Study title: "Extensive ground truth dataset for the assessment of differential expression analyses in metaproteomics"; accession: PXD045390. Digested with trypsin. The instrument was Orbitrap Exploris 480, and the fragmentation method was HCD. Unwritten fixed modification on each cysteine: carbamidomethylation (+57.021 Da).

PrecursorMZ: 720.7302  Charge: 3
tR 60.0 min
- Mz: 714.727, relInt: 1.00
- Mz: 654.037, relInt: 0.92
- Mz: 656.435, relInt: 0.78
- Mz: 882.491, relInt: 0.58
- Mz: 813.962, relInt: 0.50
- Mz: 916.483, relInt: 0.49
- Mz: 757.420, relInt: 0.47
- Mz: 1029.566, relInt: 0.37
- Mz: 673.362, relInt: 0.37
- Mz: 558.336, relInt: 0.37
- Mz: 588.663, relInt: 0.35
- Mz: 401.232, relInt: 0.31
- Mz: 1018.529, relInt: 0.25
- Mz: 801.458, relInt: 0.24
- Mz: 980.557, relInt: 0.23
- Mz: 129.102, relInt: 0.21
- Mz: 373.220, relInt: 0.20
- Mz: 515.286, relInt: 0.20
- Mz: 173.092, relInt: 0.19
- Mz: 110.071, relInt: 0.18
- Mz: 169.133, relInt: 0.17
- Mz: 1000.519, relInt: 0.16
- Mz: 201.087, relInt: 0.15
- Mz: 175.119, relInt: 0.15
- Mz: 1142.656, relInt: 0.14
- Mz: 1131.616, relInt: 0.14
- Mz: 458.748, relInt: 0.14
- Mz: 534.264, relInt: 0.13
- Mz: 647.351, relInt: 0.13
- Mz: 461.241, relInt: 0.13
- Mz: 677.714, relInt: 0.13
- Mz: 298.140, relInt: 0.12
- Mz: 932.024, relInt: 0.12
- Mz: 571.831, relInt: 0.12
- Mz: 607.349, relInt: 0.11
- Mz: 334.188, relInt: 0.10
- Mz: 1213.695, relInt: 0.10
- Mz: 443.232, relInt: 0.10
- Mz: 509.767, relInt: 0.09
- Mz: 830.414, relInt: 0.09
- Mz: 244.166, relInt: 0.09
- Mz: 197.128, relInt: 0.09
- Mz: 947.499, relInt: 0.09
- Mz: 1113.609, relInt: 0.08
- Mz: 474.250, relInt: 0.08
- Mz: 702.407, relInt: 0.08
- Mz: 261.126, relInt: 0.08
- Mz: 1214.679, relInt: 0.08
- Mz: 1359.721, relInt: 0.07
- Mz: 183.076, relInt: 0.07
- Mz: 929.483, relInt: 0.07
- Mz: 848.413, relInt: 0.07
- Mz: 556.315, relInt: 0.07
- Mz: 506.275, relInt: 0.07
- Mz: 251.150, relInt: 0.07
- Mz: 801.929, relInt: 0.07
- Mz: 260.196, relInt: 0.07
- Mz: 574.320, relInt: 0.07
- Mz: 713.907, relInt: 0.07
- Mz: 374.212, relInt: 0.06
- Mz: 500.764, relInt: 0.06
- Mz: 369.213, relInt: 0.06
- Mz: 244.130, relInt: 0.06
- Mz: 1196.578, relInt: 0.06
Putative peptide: EAPVHLSNVAIIDKDGKPTR
Confidence in the match: 99%
Formula: C94H158N28O30
Monoisotopic mass: 2159.1699 Da
Error: -0.5 ppm
Taxon: Rhizobium johnstonii
Measured neutral mass: 2159.169 Da
Order not fixed by the main ion series: N8-V9, G16-K17, P18-T19
What each peak is:
imm(H): 110.071
int PV-CO: 169.133
a2: 173.092
y1: 175.119
b2-H2O: 183.076
int PV: 197.128
b2: 201.087
int DK: 244.130
int HL: 251.150
b3: 298.140
int PVH: 334.188
y3: 373.220
y7 2+: 401.232
y8 2+: 458.748
b9 2+: 474.250
b10-H2O 2+: 500.764
a5: 506.275
b10 2+: 509.767
y9 2+: 515.286
b5: 534.264
y5: 558.336
y10 2+: 571.831
y11 2+: 607.349
b6: 647.351
y18 3+: 654.037
y6: 673.362
y19 3+: 677.714
y13 2+: 713.907
p-H2O 3+: 714.727
y14 2+: 757.420
y7: 801.458
b15 2+: 801.929
y15 2+: 813.962
b8-H2O: 830.414
y16 2+: 882.491
y8: 916.483
b9-H2O: 929.483
y17 2+: 932.024
b9: 947.499
y18 2+: 980.557
b10-H2O: 1000.519
b10: 1018.529
y9: 1029.566
b11-H2O: 1113.609
b11: 1131.616
y10: 1142.656
y11: 1213.695
b13: 1359.721